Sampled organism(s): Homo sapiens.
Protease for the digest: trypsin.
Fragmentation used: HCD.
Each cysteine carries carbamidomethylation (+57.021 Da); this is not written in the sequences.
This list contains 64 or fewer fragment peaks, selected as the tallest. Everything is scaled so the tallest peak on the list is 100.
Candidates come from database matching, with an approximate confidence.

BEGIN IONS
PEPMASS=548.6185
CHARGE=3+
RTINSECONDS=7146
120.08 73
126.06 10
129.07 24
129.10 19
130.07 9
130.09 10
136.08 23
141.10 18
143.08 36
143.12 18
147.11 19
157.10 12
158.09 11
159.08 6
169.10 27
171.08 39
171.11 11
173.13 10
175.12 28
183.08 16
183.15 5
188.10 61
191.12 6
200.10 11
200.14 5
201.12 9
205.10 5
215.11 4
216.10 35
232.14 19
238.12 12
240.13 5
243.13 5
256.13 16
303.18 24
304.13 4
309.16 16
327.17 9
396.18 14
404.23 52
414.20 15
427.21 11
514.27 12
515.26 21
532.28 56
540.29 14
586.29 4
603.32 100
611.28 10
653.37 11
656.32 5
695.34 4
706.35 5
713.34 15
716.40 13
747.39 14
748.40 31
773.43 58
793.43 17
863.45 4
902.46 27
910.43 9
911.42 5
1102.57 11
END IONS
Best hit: NTPASASLEGLAQTAGR
Match confidence: 99%
Share of listed intensity explained: 59%
Bonds covered: 9 of 16
Organism: Homo sapiens
Observed mass: 1642.834 Da
Order taken from the database: N1-T2, P3-E9
Fragment ions: {"129.07": "int AG", "141.10": "int PA-28", "143.12": "int GL-28", "158.09": "y1-17", "159.08": "int AS", "169.10": "int PA", "171.11": "int GL", "173.13": "int SL-28", "175.12": "y1", "188.10": "a2", "200.10": "int AQ", "201.12": "int SL", "215.11": "y2-17", "216.10": "b2", "232.14": "y2", "238.12": "int PAS-18", "243.13": "int LE", "256.13": "int PAS", "303.18": "y3", "327.17": "int PASA", "404.23": "y4", "414.20": "int PASAS", "514.27": "y5-18", "515.26": "y5-17", "532.28": "y5", "586.29": "y6-17", "603.32": "y6", "611.28": "b7-18", "716.40": "y7", "773.43": "y8", "910.43": "b10-18", "911.42": "b10-17"}